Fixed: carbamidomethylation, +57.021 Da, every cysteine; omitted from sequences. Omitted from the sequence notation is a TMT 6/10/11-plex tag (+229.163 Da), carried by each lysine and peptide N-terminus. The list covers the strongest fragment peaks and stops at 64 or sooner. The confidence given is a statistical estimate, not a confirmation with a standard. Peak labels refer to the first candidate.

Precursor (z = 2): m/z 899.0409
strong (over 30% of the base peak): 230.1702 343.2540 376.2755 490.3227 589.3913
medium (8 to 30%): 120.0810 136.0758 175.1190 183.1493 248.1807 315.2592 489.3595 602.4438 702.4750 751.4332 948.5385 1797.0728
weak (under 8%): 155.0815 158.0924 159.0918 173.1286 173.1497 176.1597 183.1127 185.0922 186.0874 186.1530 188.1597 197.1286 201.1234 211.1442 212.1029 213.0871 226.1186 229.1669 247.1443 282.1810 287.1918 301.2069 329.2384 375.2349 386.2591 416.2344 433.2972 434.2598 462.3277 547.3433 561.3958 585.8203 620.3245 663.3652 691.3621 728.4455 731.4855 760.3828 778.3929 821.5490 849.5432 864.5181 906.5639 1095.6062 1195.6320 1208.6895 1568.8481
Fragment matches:
ion	m/z
y_1 +K	376.2755
y_2 +L	489.3595
y_3 +I	602.4438
y_4 +E	731.4855
y_6 +GC	948.5385
y_7 +F	1095.6062
y_8 +L	1208.6895
b_1 +L	343.2540
b_2 +F	490.3227
b_3 +V	589.3913
b_4 +L	702.4750
b_5 +F	849.5432
b_6 +G	906.5639
b_8 +CE	1195.6320
a_1	315.2592
a_2	462.3277
a_3	561.3958
a_5	821.5490
p	1797.0728
internal-FV	247.1443
immonium F	120.0810
cleaved tag	230.1702
Sequence: LFVLFGCEILK
ID confidence: confident
Runners-up: nothing close
PTMs: only the fixed ones
Formula: C81[13C]8H143N15[15N]2O19S
Matched intensity: 66%
Bond coverage: 10 of 10
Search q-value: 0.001
Neutral mass: 1796.067 Da
Order taken from the database: none

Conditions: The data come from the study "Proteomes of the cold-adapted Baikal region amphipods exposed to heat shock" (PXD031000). Experimental condition: organism: Eulimnogammarus cyaneus; material: whole body; mixed conditions: heat shock (24.6 °C, 24 h), control 6 °C before and after exposition, pooled reference. Protease for the digest: trypsin. Instrument: Q Exactive. Fragment peaks have been charge-reduced to 1+ wherever their charge could be determined.